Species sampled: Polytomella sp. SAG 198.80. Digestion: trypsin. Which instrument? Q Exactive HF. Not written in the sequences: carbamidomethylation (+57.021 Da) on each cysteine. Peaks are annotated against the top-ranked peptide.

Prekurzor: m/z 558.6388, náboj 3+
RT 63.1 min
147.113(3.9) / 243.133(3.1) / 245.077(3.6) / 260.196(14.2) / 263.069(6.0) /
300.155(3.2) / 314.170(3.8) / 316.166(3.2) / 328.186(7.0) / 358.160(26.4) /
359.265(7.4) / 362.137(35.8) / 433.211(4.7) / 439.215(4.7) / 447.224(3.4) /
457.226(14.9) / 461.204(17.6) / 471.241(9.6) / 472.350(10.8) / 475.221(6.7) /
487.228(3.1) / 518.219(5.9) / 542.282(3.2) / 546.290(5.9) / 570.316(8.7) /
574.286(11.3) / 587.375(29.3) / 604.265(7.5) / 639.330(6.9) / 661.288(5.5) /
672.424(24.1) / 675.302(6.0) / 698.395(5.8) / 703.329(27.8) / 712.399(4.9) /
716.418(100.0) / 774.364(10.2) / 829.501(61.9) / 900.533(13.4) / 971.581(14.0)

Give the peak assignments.
* 147.113 = y1
* 260.196 = y2
* 359.265 = y3
* 472.350 = y4
* 587.375 = y5
* 716.418 = y6
* 829.501 = y7
* 900.533 = y8
* 971.581 = y9
* 362.137 = b3
* 461.204 = b4
* 574.286 = b5
* 703.329 = b6
* 774.364 = b7
* 698.395 = y6-H2O
* 639.330 = b6-CH4SO
* 433.211 = a4
* 243.133 = IE internal
* 245.077 = ED internal
* 263.069 = DM[Oxidation] internal
* 314.170 = IEA internal
* 328.186 = DLV internal
* 358.160 = LED internal
* 457.226 = EDLV internal
* 471.241 = LEDL internal
* 475.221 = DM[Oxidation]VI internal

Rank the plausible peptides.
VDM[Oxidation]VIEAALEDLVLK
Reliability: 0.99

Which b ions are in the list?
b3, b4, b5, b6 and b7.